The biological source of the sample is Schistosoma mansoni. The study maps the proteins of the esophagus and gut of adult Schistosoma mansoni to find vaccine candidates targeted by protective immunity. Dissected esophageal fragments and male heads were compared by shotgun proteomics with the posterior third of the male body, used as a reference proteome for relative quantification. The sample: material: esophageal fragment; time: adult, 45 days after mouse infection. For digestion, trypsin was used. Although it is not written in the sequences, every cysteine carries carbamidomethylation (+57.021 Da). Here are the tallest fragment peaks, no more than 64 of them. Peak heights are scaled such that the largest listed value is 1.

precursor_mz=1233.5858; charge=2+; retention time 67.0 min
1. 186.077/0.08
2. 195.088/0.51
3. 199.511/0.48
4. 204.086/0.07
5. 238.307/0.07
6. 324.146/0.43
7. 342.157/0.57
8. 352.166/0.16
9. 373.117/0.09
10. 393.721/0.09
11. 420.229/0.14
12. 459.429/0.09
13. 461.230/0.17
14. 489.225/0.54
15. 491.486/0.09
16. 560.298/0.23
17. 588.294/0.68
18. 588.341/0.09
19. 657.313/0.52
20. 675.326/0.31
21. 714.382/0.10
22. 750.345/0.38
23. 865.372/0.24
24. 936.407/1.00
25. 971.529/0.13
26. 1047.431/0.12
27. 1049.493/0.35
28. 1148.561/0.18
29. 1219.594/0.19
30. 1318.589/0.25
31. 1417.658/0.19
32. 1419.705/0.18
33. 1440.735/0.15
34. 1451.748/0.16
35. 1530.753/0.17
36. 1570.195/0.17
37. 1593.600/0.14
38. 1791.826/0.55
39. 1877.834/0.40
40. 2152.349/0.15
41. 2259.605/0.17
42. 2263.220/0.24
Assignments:
y3+: 420.229
y6+: 750.345
y7+: 865.372
y8+: 936.407
y9+: 1049.493
y10+: 1148.561
y11+: 1219.594
y13+: 1419.705
y16+: 1791.826
b2+: 195.088
b3+: 342.157
b4+: 489.225
b5+: 588.294
b6+: 675.326
b9+: 1047.431
b12+: 1318.589
b13+: 1417.658
b14+: 1530.753
b3-H2O+: 324.146
b6-H2O+: 657.313
a4+: 461.230
a5+: 560.298
internal GFF: 352.166
internal PCD: 373.117
Matches:
  HGFFVSPCDSLAVIADNTDCIK, 90%
Modified residues: only the fixed ones | Chemical formula: C107H164N28O35S2 | Monoisotopic mass: 2465.1355 Da | Precursor mass error: +8.7 ppm | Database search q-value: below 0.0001 | From protein: phosphoglucomutase (alpha-D-glucose-1,6-bisphosphate-dependent) (A0A5K4FE41) | Residues: 504-525 | Measured neutral mass: 2465.157 Da